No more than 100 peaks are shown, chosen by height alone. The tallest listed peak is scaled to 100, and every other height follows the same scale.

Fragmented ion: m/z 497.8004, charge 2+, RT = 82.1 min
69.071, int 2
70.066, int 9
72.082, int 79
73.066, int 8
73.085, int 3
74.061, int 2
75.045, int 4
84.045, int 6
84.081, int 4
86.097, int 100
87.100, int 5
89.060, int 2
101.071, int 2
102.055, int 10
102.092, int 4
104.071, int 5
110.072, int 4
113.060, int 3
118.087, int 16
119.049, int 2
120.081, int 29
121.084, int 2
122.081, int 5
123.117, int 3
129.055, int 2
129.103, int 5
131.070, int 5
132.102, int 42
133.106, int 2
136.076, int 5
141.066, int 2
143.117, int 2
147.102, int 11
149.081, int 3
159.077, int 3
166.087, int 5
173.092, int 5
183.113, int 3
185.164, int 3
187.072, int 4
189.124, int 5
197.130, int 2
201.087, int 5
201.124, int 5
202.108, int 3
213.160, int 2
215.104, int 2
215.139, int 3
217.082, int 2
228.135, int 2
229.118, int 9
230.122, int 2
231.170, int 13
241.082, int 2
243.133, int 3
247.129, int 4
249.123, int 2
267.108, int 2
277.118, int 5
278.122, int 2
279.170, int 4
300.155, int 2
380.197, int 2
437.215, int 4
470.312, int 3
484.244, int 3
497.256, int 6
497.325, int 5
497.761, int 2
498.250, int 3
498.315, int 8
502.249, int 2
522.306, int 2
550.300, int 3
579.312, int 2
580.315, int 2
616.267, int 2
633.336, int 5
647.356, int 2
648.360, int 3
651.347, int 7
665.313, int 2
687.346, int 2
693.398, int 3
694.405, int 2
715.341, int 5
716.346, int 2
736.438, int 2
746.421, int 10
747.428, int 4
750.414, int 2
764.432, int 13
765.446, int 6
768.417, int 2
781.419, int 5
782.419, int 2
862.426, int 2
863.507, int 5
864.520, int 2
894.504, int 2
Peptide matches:
1. LEHGITLVI [0.99]
Theoretical neutral mass: 993.5859 Da; Precursor mass error: +0.4 ppm; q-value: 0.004; Protein match: 1-phosphatidylinositol 3-phosphate 5-kinase (PIKFYVE, Q9Y2I7); Taxon: Homo sapiens
Fragment annotation: immonium L/I = 86.097; immonium V = 72.082; y1 = 132.102; y2 = 231.170; b7 = 764.432; immonium E = 102.055; b7-18 = 746.421; b6 = 651.347; immonium E-18 = 84.045; immonium L/I isotope = 87.100; b6-18 = 633.336; b8 = 863.507; b7-18 isotope = 747.428; immonium H = 110.072; b4 = 437.215; immonium V isotope = 73.085; a2 = 215.139; b2 = 243.133; b5 = 550.300; immonium T = 74.061; y1 isotope = 133.106; a5 = 522.306; a7 = 736.438; y2-18 = 213.160; int EH = 267.108; b3 = 380.197

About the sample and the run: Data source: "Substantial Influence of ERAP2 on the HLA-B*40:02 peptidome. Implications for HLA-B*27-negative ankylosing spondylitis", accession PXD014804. The analysed material came from Homo sapiens. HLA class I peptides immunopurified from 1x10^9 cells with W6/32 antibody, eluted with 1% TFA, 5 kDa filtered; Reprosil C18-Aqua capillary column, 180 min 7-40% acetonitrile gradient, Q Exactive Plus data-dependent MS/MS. Recorded for this sample: strain: HMy2.C1R transfected with HLA-B*40:02; material: B lymphoblastoid cells; extract: HLA class I-bound peptides (W6/32 immunoaffinity, acid elution). Take into account that no protease digestion was applied to these peptides. Fragmentation method: HCD.